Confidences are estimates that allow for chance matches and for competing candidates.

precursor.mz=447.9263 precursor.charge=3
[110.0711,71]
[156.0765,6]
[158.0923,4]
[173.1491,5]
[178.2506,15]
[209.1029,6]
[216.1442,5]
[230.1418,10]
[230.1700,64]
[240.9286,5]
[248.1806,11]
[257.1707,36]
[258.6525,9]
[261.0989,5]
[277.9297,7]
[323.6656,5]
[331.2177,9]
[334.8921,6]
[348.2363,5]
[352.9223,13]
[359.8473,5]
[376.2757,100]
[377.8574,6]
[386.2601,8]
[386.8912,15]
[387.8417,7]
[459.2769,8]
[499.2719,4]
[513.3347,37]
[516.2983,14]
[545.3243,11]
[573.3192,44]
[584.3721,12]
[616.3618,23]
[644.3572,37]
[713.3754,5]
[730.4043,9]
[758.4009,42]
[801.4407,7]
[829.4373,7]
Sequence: [TMT6plex]-TQGGANAHK[TMT6plex] (99%)
Modified residues: a TMT 6/10/11-plex tag on the N-terminus and a TMT 6/10/11-plex tag on K9; Matched intensity: 78%; Protein: Intraflagellar transport protein 172 homolog (IFT172, Q9UG01); Observed mass: 1340.757 Da
Assigned peaks: y1 (376.2757); H immonium (110.0711); whole tag (230.1700); b4 (573.3192); b6 (758.4009); b5 (644.3572); y2 (513.3347); y2++ (257.1707); a5 (616.3618); b3 (516.2983); y3 (584.3721); a4 (545.3243); a6 (730.4043); b1 (331.2177); b2 (459.2769); a7 (801.4407); b7 (829.4373); int AH (209.1029); b3-NH3 (499.2719)

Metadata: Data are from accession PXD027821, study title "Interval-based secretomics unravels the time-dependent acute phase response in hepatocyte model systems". Taxonomy: Homo sapiens. Cleaved with trypsin. Instrument: Q Exactive.